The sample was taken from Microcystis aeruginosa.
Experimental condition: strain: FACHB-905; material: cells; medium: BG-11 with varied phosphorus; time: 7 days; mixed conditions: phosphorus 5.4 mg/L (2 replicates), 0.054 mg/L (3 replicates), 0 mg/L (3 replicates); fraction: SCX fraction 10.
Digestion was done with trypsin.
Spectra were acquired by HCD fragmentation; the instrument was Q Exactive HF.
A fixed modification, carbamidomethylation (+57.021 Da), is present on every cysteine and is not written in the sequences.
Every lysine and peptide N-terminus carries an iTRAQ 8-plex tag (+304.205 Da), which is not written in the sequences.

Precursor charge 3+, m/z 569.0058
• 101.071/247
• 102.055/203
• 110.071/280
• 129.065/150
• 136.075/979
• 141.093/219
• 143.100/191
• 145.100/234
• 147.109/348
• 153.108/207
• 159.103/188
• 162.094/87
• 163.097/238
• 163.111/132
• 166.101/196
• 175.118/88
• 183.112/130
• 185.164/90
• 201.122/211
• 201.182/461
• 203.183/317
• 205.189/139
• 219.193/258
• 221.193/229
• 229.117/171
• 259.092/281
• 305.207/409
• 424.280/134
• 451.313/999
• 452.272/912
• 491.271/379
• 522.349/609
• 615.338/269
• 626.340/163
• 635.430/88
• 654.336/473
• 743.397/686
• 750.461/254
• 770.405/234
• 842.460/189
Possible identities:
* FYQVLDLAK: 99%
Modifications: only the fixed ones
Formula: C67[13C]14H129N17[15N]2O20
Calculated monoisotopic mass: 1704.0072 Da
Share of listed intensity explained: 48%
Cleavages seen: 8 of 8
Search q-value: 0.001
Protein match: Methionine synthase (metH, B0JFV5)
Location: 447-455
Order not fixed by the main ion series: none
Explained peaks: 451.313 = y1 +K | 522.349 = y2 +A | 635.430 = y3 +L | 750.461 = y4 +D | 452.272 = b1 +F | 615.338 = b2 +Y | 743.397 = b3 +Q | 842.460 = b4 +V | 424.280 = a1 | 101.071 = Q immonium | 136.075 = Y immonium | 305.207 = intact tag